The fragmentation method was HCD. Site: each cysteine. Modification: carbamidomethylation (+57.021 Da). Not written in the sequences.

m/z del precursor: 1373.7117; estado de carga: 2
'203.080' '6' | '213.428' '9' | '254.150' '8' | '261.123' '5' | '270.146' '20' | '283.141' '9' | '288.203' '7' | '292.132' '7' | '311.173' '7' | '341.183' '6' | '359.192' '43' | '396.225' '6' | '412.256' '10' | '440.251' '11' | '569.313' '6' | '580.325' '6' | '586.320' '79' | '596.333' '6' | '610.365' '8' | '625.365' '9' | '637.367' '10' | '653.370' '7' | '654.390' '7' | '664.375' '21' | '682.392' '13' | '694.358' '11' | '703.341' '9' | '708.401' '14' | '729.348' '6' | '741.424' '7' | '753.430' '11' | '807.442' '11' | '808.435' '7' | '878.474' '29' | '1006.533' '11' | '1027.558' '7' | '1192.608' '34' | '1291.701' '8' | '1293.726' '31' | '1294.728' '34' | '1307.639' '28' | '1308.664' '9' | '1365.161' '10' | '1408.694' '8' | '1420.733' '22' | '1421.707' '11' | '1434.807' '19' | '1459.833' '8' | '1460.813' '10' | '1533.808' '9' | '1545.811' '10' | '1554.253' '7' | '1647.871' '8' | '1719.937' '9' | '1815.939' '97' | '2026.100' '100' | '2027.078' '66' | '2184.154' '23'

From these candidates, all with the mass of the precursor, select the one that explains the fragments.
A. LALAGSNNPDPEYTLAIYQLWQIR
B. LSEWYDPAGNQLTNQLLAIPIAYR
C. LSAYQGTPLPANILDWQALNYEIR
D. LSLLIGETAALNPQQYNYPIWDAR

C, which is LSAYQGTPLPANILDWQALNYEIR. Per candidate, the matched b and y ions number 2 for A, 0 for B, 13 for C and 1 for D.

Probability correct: 99%
Fragment ions: 254.15 b(3)-H2O | 283.14 int. PAN | 288.20 y(2) | 292.13 int. YQ | 396.23 int. LPAN | 412.26 int. ANIL | 694.36 y(5) | 703.34 b(7)-H2O | 807.44 y(6) | 878.47 y(7) | 1006.53 y(8) | 1192.61 y(9) | 1307.64 y(10) | 1308.66 y(23)-NH3(2+) | 1420.73 y(11) | 1533.81 y(12) | 1647.87 y(13) | 1815.94 y(15) | 2026.10 y(17) | 2184.15 y(19)